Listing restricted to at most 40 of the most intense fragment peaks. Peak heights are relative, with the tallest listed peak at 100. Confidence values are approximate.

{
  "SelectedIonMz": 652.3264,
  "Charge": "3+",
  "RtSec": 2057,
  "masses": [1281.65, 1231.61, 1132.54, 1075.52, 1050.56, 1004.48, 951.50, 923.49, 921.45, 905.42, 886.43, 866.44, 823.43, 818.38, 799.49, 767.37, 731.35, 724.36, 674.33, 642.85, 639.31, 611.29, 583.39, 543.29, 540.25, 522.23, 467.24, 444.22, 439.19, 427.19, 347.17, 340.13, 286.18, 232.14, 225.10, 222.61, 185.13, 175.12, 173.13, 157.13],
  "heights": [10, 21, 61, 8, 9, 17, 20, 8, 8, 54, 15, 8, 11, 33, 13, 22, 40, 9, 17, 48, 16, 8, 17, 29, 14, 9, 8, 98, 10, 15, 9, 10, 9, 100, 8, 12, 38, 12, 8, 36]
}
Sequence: IATVDSHVGAVSSGMVPDGR - 99%
Modifications: none | Calculated mass: 1953.9578 Da | Error: -0.2 ppm | Matched intensity: 80% | Cleavages seen: 16 of 19 | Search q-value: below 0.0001 | Protein match: Proteasome subunit alpha type (FUG_LOCUS145485, A0A4U9EMS7) | Position in protein: 67-86 | Taxon: Gibberella zeae | Order not shown by the fragments: V4-H7
Matched peaks: a2+ at 157.13, y1+ at 175.12, b2+ at 185.13, y4++ at 222.61, int(SH) at 225.10, y2+ at 232.14, b3+ at 286.18, int(DSH) at 340.13, y3+ at 347.17, y4-NH3+ at 427.19, int(VDSH) at 439.19, y4+ at 444.22, b10-H2O++ at 467.24, y5+ at 543.29, y6+ at 674.33, b7+ at 724.36, y7+ at 731.35, y8+ at 818.38, b8+ at 823.43, y9+ at 905.42, y19++ at 921.45, a10+ at 923.49, b10+ at 951.50, y10+ at 1004.48, b11+ at 1050.56, y11+ at 1075.52, y12+ at 1132.54, y13+ at 1231.61, b14+ at 1281.65

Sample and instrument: The sample comes from Fusarium graminearum. Sample details: extract: stress granule-enriched fraction. Enzyme: trypsin. Which instrument? Q Exactive.